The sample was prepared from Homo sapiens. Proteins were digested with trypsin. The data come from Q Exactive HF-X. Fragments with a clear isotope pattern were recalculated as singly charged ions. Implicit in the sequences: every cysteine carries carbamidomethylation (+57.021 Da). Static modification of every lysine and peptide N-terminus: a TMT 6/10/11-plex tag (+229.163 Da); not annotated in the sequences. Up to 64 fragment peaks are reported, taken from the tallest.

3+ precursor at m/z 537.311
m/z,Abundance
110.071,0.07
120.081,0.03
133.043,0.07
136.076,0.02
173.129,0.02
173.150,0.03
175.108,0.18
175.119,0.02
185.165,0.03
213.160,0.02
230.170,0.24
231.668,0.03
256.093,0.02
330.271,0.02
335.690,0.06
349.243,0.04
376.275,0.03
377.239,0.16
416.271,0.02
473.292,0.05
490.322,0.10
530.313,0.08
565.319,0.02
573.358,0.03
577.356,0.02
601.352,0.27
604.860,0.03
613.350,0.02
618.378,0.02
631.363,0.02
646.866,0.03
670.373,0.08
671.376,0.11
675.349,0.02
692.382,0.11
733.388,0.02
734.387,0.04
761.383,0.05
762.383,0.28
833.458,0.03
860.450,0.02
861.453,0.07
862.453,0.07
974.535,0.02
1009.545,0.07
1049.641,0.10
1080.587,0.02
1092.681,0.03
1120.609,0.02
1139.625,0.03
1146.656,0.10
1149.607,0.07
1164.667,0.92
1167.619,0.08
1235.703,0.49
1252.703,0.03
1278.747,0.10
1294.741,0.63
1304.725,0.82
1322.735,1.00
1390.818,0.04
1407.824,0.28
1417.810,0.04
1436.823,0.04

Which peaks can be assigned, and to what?
| m/z | ion |
|---|---|
| 175.108 | y2 +VG |
| 1120.609 | y9 |
| 377.239 | b1 +F |
| 490.322 | b2 +I |
| 577.356 | b3 +S |
| 692.382 | b4 +D |
| 1049.641 | b5 +K |
| 1164.667 | b6 +D |
| 1235.703 | b7 +A |
| 1322.735 | b8 +S |
| 1146.656 | b6-18 |
| 1304.725 | b8-18 |
| 1417.810 | b9-18 |
| 349.243 | a1 |
| 1294.741 | a8 |
| 185.165 | internal IV-28 |
| 213.160 | internal IV |
| 473.292 | internal DK |
| 631.363 | internal KDAS |
| 675.349 | internal SDKD |
| 120.081 | imm. F |
| 230.170 | intact tag |

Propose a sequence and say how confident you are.
FISDKDASIVG (prob. 99%)

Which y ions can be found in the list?
y2 and y9.

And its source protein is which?
Protein disulfide-isomerase A3 (PDIA3, P30101), residues 148 to 158.

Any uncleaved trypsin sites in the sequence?
1 skipped, after K5.